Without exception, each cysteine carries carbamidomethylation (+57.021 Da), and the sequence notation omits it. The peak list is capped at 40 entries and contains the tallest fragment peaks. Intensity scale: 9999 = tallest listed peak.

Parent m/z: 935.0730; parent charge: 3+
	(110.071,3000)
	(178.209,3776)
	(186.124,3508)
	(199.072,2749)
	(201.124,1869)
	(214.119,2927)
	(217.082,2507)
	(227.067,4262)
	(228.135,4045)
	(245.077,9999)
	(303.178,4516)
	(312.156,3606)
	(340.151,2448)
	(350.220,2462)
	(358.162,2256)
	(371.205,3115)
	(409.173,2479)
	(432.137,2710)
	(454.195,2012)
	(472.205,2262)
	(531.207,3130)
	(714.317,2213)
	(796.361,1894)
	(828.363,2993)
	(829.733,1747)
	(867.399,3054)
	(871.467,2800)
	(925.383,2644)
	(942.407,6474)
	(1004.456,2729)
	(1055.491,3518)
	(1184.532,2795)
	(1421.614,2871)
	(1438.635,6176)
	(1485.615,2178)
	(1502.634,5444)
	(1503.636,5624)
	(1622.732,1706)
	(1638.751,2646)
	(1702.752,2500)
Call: no peptide assigned
Observed mass: 2802.197 Da

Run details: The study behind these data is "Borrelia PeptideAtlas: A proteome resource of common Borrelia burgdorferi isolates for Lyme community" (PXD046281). The sample was obtained from Borreliella burgdorferi.